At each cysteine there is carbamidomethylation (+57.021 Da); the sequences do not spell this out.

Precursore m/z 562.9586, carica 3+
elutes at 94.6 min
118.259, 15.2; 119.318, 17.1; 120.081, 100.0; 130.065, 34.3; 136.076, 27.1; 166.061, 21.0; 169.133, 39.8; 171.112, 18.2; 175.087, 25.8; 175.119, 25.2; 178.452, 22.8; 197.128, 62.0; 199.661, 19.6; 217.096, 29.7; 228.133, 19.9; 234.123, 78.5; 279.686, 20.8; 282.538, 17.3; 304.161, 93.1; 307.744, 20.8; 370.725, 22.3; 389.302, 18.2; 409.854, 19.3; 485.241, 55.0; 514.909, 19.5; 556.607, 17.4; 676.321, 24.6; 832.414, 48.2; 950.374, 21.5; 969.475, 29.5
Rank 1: NFPVIFHGVTGVDER (fairly high, 90%)
Modified residues: none; Elemental formula: C77H115N21O22; Calculated monoisotopic mass: 1685.8526 Da; Matched intensity: 57%; Bonds covered: 5 of 14; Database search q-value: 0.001; Protein match: RNA helicase (MOV10, A0A671X2L5); Position in protein: 772-786; Organism: Sparus aurata; Measured neutral mass: 1685.854 Da; Order not shown by the fragments: N1-F6, G8-V9, T10-D13
Fragment matches: imm. F at 120.08, y(2) at 304.16, a(2) at 234.12, int PV at 197.13, y(9)^2 at 485.24, y(8) at 832.41, int PV-28 at 169.13, y(9) at 969.48, y(1) at 175.12, y(6) at 676.32

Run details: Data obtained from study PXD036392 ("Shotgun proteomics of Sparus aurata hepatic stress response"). The material is from Sparus aurata. The sample: material: liver; trial: overcrowding; time: 54 days. The digest was prepared with trypsin. MS instrument: Q Exactive.